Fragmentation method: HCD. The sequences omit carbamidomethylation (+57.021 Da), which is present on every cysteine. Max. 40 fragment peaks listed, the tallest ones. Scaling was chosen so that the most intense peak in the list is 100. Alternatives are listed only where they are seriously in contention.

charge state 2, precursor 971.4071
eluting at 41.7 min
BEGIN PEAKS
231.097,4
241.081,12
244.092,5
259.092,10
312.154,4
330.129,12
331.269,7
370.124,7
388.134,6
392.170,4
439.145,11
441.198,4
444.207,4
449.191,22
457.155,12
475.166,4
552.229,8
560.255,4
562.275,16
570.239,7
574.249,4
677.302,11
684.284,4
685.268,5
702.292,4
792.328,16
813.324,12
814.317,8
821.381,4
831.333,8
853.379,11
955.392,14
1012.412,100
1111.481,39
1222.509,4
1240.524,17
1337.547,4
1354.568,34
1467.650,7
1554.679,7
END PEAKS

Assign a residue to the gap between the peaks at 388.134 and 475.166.
That is a gap of 87.032, so it matches serine (S) (residue mass 87.032).

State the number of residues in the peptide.
A total of 17 residues.

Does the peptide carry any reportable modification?
Nope.

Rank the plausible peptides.
EEESLNEVGYDDIGGCR
Certainty: near certain, 99%
Close rivals: none

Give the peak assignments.
a2 at 231.097, b2-H2O at 241.081, internal NE at 244.092, b2 at 259.092, b3-H2O at 370.124, b3 at 388.134, y3 at 392.170, internal ESLN at 444.207, y4 at 449.191, b4-H2O at 457.155, b4 at 475.166, y5 at 562.275, b5-H2O at 570.239, y6 at 677.302, b6-H2O at 684.284, b6-NH3 at 685.268, b6 at 702.292, y7 at 792.328, b7-H2O at 813.324, b7 at 831.333, y8 at 955.392, y9 at 1012.412, y10 at 1111.481, y11-H2O at 1222.509, y11 at 1240.524, y12-NH3 at 1337.547, y12 at 1354.568, y13 at 1467.650, y14 at 1554.679

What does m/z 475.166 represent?
m/z 475.166 is identified as b4, representing the first 4 residues (EEES), charge 1+.

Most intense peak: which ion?
The identity of the m/z 1012.412 peak is y9: the last 9 residues (GYDDIGGCR), charge 1+.

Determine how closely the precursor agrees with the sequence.
Calculated m/z: 971.4102; error: -3.2 ppm.